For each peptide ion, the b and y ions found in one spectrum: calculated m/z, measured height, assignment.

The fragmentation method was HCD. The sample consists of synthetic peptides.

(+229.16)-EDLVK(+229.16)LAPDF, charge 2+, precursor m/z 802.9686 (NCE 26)
578.8707,0.222 (b6^2)
614.3893,1.000 (b7^2)
720.4291,0.667 (b9^2)
1131.6975,0.111 (y8)
1227.7712,0.111 (b7)

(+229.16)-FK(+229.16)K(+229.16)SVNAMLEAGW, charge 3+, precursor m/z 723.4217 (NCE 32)
205.0972,0.805 (y1)
262.1186,0.978 (y2)
333.1557,0.174 (y3)
462.1983,0.043 (y4)
546.3809,0.022 (b3^2)
575.2824,0.022 (y5)
589.8969,0.043 (b4^2)
639.4311,0.065 (b5^2)
696.4525,0.152 (b6^2)
731.9711,0.348 (b7^2)
797.4913,0.696 (b8^2)
854.0334,0.456 (b9^2)
918.5547,1.000 (b10^2)
954.0732,0.500 (b11^2)
982.5839,0.478 (b12^2)

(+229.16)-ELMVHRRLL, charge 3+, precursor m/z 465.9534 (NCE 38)
132.1019,0.056 (y1)
245.1860,0.028 (y2)
347.7272,0.056 (y5^2)
359.2128,0.417 (b1)
401.2871,0.111 (y3)
420.2360,0.028 (b5^2)
462.7816,0.111 (y7^2)
472.2969,1.000 (b2)
498.2865,0.111 (b6^2)
519.3237,0.222 (y8^2)
576.3371,0.056 (b7^2)
603.3373,0.861 (b3)
702.4058,0.250 (b4)

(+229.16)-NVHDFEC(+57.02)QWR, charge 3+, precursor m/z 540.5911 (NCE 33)
175.1190,0.160 (y1)
290.6739,0.280 (b3^2)
344.2131,0.110 (b1)
348.1873,1.000 (b4^2)
361.1983,0.060 (y2)
389.6687,0.010 (y5^2)
421.7216,0.130 (b5^2)
443.2816,0.480 (b2)
486.2429,0.140 (b6^2)
489.2568,0.070 (y3)
566.2582,0.050 (b7^2)
580.3405,0.080 (b3)
589.2458,0.050 (y8^2)
630.2875,0.030 (b8^2)
649.2875,0.250 (y4)
695.3674,0.070 (b4)
778.3301,0.180 (y5)
925.3985,0.190 (y6)
971.4784,0.010 (b6)
1040.4254,0.140 (y7)

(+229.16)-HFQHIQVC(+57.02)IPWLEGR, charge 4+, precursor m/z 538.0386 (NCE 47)
175.1190,0.170 (y1)
184.1182,0.010 (b1^2)
232.1404,0.320 (y2)
321.6817,0.090 (b3^2)
340.8574,0.040 (b6^3)
361.1830,0.180 (y3)
367.2291,0.170 (b1)
379.2032,0.050 (y6^2)
390.2112,1.000 (b4^2)
446.7532,0.320 (b5^2)
474.2671,0.330 (y4)
510.7825,0.560 (b6^2)
514.2975,0.170 (b2)
560.3167,0.100 (b7^2)
642.3561,0.580 (b3)
660.3464,0.240 (y5)
757.3992,0.260 (y6)
779.4150,0.260 (b4)
892.4991,0.070 (b5)

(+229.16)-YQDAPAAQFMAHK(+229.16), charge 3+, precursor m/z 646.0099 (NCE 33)
257.1710,0.500 (y2^2)
292.6895,0.140 (y3^2)
358.2097,0.160 (y4^2)
376.2757,0.770 (y1)
393.2336,0.090 (b1)
431.7440,0.150 (y5^2)
513.3347,0.590 (y2)
521.2921,0.050 (b2)
584.3718,0.620 (y3)
615.3367,0.100 (y9^2)
636.3190,0.440 (b3)
650.8553,0.110 (y10^2)
707.3562,1.000 (b4)
708.3688,0.120 (y11^2)
715.4122,0.470 (y4)
862.4807,0.380 (y5)
875.4460,0.420 (b6)
946.4832,0.440 (b7)
990.5392,0.040 (y6)
1074.5417,0.380 (b8)
1132.6135,0.040 (y8)
1221.6101,0.110 (b9)
1352.6506,0.030 (b10)
1423.6877,0.050 (b11)

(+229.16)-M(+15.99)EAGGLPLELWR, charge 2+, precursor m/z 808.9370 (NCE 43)
175.1190,1.000 (y1)
361.1983,0.200 (y2)
377.2056,0.050 (b1)
474.2823,0.530 (y3)
506.2482,0.040 (b2)
603.3250,0.080 (y4)
634.3068,0.030 (b4)
691.3282,0.160 (b5)
804.4123,0.220 (b6)
813.4617,0.360 (y6)
926.5458,0.080 (y7)
983.5673,0.100 (y8)
1040.5887,0.220 (y9)
1111.6259,0.290 (y10)
1240.6685,0.180 (y11)

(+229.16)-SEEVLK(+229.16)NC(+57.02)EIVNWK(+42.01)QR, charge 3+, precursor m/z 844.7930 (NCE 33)
175.1190,0.900 (y1)
303.1775,0.220 (y2)
317.2022,0.280 (b1)
446.2448,0.400 (b2)
473.2831,0.190 (y3)
572.8525,0.590 (b6^2)
575.2874,0.630 (b3)
629.8740,0.410 (b7^2)
659.3624,0.250 (y4)
674.3558,0.940 (b4)
709.8893,0.250 (b8^2)
773.4053,0.470 (y5)
774.4106,1.000 (b9^2)
787.4399,0.370 (b5)
830.9526,0.570 (b10^2)
872.4737,0.530 (y6)
873.4695,0.450 (y11^2)
880.4869,0.340 (b11^2)
930.0116,0.120 (y12^2)
937.5083,0.360 (b12^2)
979.5458,0.120 (y13^2)
985.5578,0.320 (y7)
1030.5480,0.190 (b13^2)
1044.0671,0.110 (y14^2)
1114.6003,0.170 (y8)
1115.6007,0.110 (b14^2)
1179.6300,0.250 (b15^2)
1274.6310,0.110 (y9)
1388.6740,0.140 (y10)

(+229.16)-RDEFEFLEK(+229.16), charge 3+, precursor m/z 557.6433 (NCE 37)
193.6393,0.030 (b1^2)
251.1528,0.280 (b2^2)
309.7048,0.030 (y3^2)
315.6741,0.370 (b3^2)
376.2757,0.530 (y1)
386.2713,0.030 (b1)
389.2083,0.110 (b4^2)
453.7296,0.860 (b5^2)
501.2982,0.060 (b2)
505.3183,1.000 (y2)
527.2638,0.450 (b6^2)
583.8058,0.190 (b7^2)
618.4024,0.560 (y3)
630.3409,0.050 (b3)
648.3271,0.140 (b8^2)
765.4708,0.340 (y4)
777.4092,0.050 (b4)
894.5134,0.060 (y5)
906.4518,0.270 (b5)
1041.5818,0.060 (y6)
1053.5203,0.130 (b6)
1166.6044,0.040 (b7)
1170.6244,0.030 (y7)
1285.6514,0.010 (y8)
1295.6470,0.040 (b8)